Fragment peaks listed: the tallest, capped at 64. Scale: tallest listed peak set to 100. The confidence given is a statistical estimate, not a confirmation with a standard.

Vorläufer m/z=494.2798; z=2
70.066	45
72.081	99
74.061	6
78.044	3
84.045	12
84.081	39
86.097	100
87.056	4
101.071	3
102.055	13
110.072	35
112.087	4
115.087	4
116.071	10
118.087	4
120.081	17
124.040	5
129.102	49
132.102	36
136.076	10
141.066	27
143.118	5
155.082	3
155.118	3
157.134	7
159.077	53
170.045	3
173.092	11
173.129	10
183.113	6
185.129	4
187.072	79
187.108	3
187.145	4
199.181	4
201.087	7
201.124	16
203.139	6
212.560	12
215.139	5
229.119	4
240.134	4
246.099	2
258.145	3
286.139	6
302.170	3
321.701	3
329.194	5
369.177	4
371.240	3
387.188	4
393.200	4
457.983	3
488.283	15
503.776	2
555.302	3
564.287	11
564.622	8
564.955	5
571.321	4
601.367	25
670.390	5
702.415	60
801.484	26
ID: GEVTIREAL (0.99)
PTMs: none | Formula: C42H74N12O15 | Theoretical neutral mass: 986.5397 Da | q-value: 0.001 | Protein: Cytoplasmic dynein 2 heavy chain 1 (DYNC2H1, Q8NCM8) | Measured neutral mass: 986.545 Da | Residues whose order the peaks leave open: G1-E2, R6-E7
Interpreted peaks:
70.066	45 ?
72.081	99 V immonium
74.061	6 T immonium
78.044	3 ?
84.045	12 E-H2O immonium
84.081	39 ?
86.097	100 L/I immonium
87.056	4 ?
101.071	3 ?
102.055	13 E immonium
110.072	35 ?
112.087	4 R-NH3 immonium
115.087	4 ?
116.071	10 ?
118.087	4 ?
120.081	17 ?
124.040	5 ?
129.102	49 ?
132.102	36 y1
136.076	10 ?
141.066	27 ?
143.118	5 ?
155.082	3 ?
155.118	3 ?
157.134	7 ?
159.077	53 a2
170.045	3 ?
173.092	11 internal EA-CO
173.129	10 internal VT-CO
183.113	6 internal VT-H2O
185.129	4 y2-H2O
187.072	79 b2
187.108	3 ?
187.145	4 internal TI-CO
199.181	4 ?
201.087	7 internal EA
201.124	16 internal VT
203.139	6 y2
212.560	12 ?
215.139	5 internal TI
229.119	4 internal EV
240.134	4 ?
246.099	2 ?
258.145	3 a3
286.139	6 b3
302.170	3 ?
321.701	3 ?
329.194	5 ?
369.177	4 b4-H2O
371.240	3 internal TIR
387.188	4 b4
393.200	4 ?
457.983	3 ?
488.283	15 y4
503.776	2 ?
555.302	3 ?
564.287	11 ?
564.622	8 ?
564.955	5 ?
571.321	4 ?
601.367	25 y5
670.390	5 ?
702.415	60 y6
801.484	26 y7

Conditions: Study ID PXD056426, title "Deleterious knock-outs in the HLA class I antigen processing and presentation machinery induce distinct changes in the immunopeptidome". Sample species: Homo sapiens. Recorded for this sample: strain: HAP1; material: cultured cells; extract: HLA class I immunopeptides (W6/32 immunoprecipitation). The peptides went into the measurement without being digested by a protease. Acquired on Q Exactive HF with HCD.